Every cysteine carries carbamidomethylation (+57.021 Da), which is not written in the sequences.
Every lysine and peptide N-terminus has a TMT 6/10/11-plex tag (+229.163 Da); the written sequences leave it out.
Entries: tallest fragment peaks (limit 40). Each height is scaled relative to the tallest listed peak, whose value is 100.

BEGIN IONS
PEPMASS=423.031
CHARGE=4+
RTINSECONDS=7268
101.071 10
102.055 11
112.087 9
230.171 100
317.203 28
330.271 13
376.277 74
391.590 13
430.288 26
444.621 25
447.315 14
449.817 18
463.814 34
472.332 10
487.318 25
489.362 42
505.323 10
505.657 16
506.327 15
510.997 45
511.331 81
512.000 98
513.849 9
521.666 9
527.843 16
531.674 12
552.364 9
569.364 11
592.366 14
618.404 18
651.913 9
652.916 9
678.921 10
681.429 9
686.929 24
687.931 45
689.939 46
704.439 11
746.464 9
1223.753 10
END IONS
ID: SLRKQELK
Probability correct: 0.99
PTMs: only the fixed ones
Theoretical neutral mass: 1688.0917 Da
Bonds covered: 7 of 7
Source protein: Ribosomal L1 domain-containing protein 1 (Rsl1d1, Q8BVY0)
Neutral mass: 1688.095 Da
Order not shown by the fragments: none
Peak annotations:
101.071	imm(Q)
102.055	imm(E)
112.087	imm(R-NH3)
230.171	cleaved tag
317.203	b1
376.277	y1
430.288	b2
463.814	b4-NH3++
472.332	b4++
489.362	y2
527.843	b5-NH3++
552.364	y5++
569.364	b3-NH3
592.366	b6-NH3++
618.404	y3
746.464	y4

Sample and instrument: The sample was obtained from Mus musculus. The sample: strain: C3H/10T1/2; material: cell lysate; extract: 4xS1m aptamer RNA pulldown, RNase A eluate. Proteins were digested with trypsin. The spectra come from LTQ Orbitrap Elite, and fragmentation was by HCD.